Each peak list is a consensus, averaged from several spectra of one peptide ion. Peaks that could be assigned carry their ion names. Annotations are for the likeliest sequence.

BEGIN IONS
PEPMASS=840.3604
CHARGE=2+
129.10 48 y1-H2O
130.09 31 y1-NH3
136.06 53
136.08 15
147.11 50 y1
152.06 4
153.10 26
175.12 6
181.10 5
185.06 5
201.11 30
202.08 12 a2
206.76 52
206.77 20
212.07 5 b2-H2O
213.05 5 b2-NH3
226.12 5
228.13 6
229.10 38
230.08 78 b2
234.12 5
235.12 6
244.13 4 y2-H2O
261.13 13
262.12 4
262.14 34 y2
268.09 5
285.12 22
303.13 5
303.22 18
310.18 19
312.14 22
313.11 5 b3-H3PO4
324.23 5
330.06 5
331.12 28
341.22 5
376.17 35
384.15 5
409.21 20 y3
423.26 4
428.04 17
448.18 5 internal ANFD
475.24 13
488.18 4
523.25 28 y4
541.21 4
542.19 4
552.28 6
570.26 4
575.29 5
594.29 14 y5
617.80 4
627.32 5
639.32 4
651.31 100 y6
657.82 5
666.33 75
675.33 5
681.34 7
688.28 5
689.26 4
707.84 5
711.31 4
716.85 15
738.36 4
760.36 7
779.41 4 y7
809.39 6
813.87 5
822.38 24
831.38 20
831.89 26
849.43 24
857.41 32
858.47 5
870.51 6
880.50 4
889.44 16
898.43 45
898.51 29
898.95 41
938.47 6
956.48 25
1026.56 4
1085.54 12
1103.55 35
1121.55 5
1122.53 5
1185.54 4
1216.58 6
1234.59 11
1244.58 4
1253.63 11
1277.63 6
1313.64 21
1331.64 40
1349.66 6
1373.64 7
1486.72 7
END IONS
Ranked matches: {"DNT[Phospho]PM[Oxidation]FVKGANFDK": 0.99}
Modifications: phosphorylation on T3 and oxidation on M5 | Chemical formula: C70H107N18O26PS | Cleavages seen: 8 of 13 | Protein match: Glyceraldehyde-3-phosphate dehydrogenase A (gapA, P0A9B2) | Residues the ladder does not order: D1-N2, T3-V7

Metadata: Sample: Escherichia coli. The fragmentation method was HCD.